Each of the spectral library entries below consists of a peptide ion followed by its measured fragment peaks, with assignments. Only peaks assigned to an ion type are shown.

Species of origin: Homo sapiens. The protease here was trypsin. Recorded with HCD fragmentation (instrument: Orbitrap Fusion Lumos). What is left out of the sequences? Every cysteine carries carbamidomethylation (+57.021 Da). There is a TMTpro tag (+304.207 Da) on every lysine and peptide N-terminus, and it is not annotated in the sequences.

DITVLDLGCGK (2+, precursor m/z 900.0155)
(305.214, 147) tag ion
(420.241, 718) b1
(451.320, 190) y1
(505.331, 65) a2
(508.341, 277) y2
(533.326, 338) b2
(616.363, 77) b3-H2O
(634.373, 507) b3
(668.373, 224) y3
(705.447, 131) a4
(715.432, 116) b4-H2O
(725.394, 723) y4
(733.442, 524) b4
(838.478, 844) y5
(846.526, 421) b5
(891.011, 163) parent-H2O^2
(935.498, 37) y6-H2O
(953.505, 536) y6
(961.553, 1000) b6
(1066.589, 577) y7
(1074.637, 301) b7
(1131.658, 157) b8
(1165.656, 217) y8
(1263.694, 77) a9
(1266.707, 269) y9
(1291.689, 92) b9
(1348.710, 62) b10
(1379.791, 229) y10
Estimated confidence: very high, 99%

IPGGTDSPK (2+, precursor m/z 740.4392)
(305.214, 206) tag ion
(390.303, 395) a1
(418.298, 986) b1
(428.177, 48) internal PGGTD
(451.320, 78) y1
(531.791, 70) y8^2
(548.373, 340) y2
(635.405, 308) y3
(750.432, 40) y4
(845.469, 91) b6
(851.479, 26) y5
(908.502, 42) y6
(932.501, 53) b7
(965.523, 51) y7
(1044.564, 70) y8-H2O
(1062.575, 1000) y8
Estimated confidence: very high, 99%

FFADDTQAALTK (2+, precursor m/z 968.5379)
(305.214, 429) tag ion
(424.288, 225) a1
(451.321, 1000) y1
(452.284, 792) b1
(552.368, 872) y2
(599.353, 410) b2
(665.453, 494) y3
(670.390, 225) b3
(736.492, 273) y4
(785.416, 262) b4
(807.527, 271) y5
(900.443, 478) b5
(935.589, 136) y6
(1036.639, 306) y7
(1037.635, 333) y7+i
(1129.550, 290) b7
(1130.553, 361) b7+i
(1200.586, 349) b8
(1201.592, 478) b8+i
(1253.611, 148) b9-H2O
(1271.626, 450) b9
Estimated confidence: very high, 99%

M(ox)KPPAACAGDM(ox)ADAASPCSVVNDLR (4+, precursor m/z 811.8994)
(175.119, 58) y1
(230.096, 55) internal PC-CO
(258.091, 76) internal PC
(288.203, 417) y2
(320.091, 59) internal GDM(ox)
(334.107, 67) internal DM(ox)A
(345.123, 52) internal SPC
(404.123, 49) internal CAGD
(442.780, 240) b2^2
(517.273, 74) y4
(530.266, 269) y9^2
(575.352, 288) b5^2
(610.870, 395) b6^2
(616.341, 176) y5
(690.885, 321) b7^2
(715.410, 67) y6
(726.404, 274) b8^2
(754.914, 155) b9^2
(802.442, 217) y7
(884.553, 68) b2
(885.946, 99) b11^2
(962.472, 166) y8
(978.978, 124) b13^2
(1014.496, 92) b14^2
(1059.525, 1000) y9
(1146.556, 368) y10
(1217.594, 184) y11
(1288.632, 68) y12
(1403.658, 66) y13
Estimated confidence: very high, 99%

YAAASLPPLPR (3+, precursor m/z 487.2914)
(175.119, 32) y1
(183.149, 35) internal LP-CO
(195.113, 14) internal PP
(211.144, 21) internal LP
(241.658, 66) y4^2
(255.145, 99) y2-NH3
(272.172, 98) y2
(290.184, 297) y5^2
(305.214, 30) tag ion
(308.197, 62) internal LPP
(385.256, 26) y3
(405.249, 25) internal PPLP
(440.283, 33) a1
(468.278, 183) b1
(482.308, 510) y4
(511.320, 19) a2
(539.315, 373) b2
(562.335, 73) y5-NH3
(579.361, 1000) y5
(582.357, 30) a3
(610.352, 430) b3
(653.394, 26) a4
(681.389, 273) b4
(692.445, 46) y6
(740.426, 40) a5
(750.410, 369) b5-H2O
(768.421, 270) b5
(779.477, 71) y7
(850.514, 23) y8
(863.494, 26) b6-H2O
(881.502, 16) b6
Estimated confidence: very high, 99%

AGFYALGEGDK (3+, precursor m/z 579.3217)
(120.081, 98) Imm-F
(136.076, 730) Imm-Y
(159.076, 147) internal GE-CO
(171.113, 72) internal LG
(187.071, 209) internal GE
(244.093, 64) internal GEG
(283.677, 51) y2^2
(305.214, 182) tag ion
(376.252, 105) b1
(396.215, 46) y5-H2O^2
(433.273, 201) b2
(451.320, 808) y1
(552.347, 171) a3
(566.347, 305) y2
(623.369, 782) y3
(715.410, 124) a4
(734.400, 42) y4-H2O
(743.405, 812) b4
(752.411, 162) y4
(786.449, 72) a5
(809.433, 418) y5
(810.436, 430) y5+i
(814.442, 1000) b5
(922.516, 49) y6
(927.527, 68) b6
(984.549, 42) b7
Estimated confidence: very high, 99%